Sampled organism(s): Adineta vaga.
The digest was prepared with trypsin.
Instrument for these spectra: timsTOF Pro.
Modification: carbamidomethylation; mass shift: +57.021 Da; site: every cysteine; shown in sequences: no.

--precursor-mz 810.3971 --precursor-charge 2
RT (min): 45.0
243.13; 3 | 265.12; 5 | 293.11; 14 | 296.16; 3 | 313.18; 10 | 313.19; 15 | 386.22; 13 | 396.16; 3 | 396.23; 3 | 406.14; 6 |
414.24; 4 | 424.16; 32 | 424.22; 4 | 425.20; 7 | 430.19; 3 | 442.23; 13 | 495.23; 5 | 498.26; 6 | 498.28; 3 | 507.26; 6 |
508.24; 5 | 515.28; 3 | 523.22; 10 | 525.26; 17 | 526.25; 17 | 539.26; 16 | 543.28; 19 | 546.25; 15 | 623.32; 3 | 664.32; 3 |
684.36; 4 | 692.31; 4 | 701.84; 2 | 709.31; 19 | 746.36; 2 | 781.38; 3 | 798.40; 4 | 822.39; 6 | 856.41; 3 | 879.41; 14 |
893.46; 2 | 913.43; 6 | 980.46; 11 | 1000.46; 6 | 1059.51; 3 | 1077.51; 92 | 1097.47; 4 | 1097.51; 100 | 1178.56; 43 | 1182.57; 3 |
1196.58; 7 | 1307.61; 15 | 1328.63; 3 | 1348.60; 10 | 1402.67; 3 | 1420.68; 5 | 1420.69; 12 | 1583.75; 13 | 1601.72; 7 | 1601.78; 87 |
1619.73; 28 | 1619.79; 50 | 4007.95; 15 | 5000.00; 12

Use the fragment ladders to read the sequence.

For precursor m/z 810.3971 and charge 2+: neutral mass 1618.780 Da.

Start at 19.018 (water plus a proton) and follow the y series from the C-terminus:
y ion 386.22: +367.20 = residues left unassigned
y ion 546.25: +160.03 = C(+57.02)
y ion 709.31: +163.06 = Y
y ion 822.39: +113.08 = L/I
y ion 879.41: +57.02 = G
y ion 980.46: +101.05 = T
y ion 1077.51: +97.05 = P
y ion 1178.56: +101.05 = T
y ion 1307.61: +129.05 = E
y ion 1420.69: +113.08 = L/I
Remaining mass between the last y ion and MH+: 199.10 = tentatively A + Q, order unknown

The b ladder begins at 1.007 (a proton) and is read from the N-terminus:
b ion 313.19: +312.18 = possibly R + R
b ion 442.23: +129.04 = E
b ion 543.28: +101.05 = T
b ion 798.40: +255.12 = residues left unassigned

Together the steps give (199.10 Da)LETPTGLYC(367.20 Da), with each open stretch written as its mass. Leu and Ile weigh the same, so both are written L.

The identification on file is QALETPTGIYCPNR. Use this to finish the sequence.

199.10 Da is QA, whose residues add up to 199.096.
367.20 Da is PNR, whose residues add up to 367.197.
Total: 1618.777 Da calculated, 1618.780 Da from the precursor.

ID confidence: 99%
Fragment matches: 386.22 [y(3)+]; 546.25 [y(4)+]; 709.31 [y(5)+]; 822.39 [y(6)+]; 879.41 [y(7)+]; 980.46 [y(8)+]; 1077.51 [y(9)+]; 539.26 [y(9)++]; 1178.56 [y(10)+]; 1307.61 [y(11)+]; 1420.69 [y(12)+]; 313.19 [b(3)+]; 442.23 [b(4)+]; 543.28 [b(5)+]; 798.40 [b(8)+]; 1059.51 [y(9)-H2O+]; 1402.67 [y(12)-H2O+]; 701.84 [y(12)-H2O++]; 296.16 [b(3)-NH3+]; 424.22 [b(4)-H2O+]; 425.20 [b(4)-NH3+]; 525.26 [b(5)-H2O+]; 526.25 [b(5)-NH3+]; 781.38 [b(8)-NH3+]; 414.24 [a(4)+]; 515.28 [a(5)+]; 1619.79 [precursor+]; 243.13 [internal LE]; 692.31 [internal PTGIYC]
Another precursor seems to contribute: EYMVPSGGDWSVHR [z=2] - 293.11 [b(2)+]; 424.16 [b(3)+]; 498.28 [y(4)+]; 523.22 [b(4)+]; 856.41 [y(7)+]; 913.43 [y(8)+]; 1000.46 [y(9)+]; 1097.51 [y(10)+]; 1196.58 [y(11)+]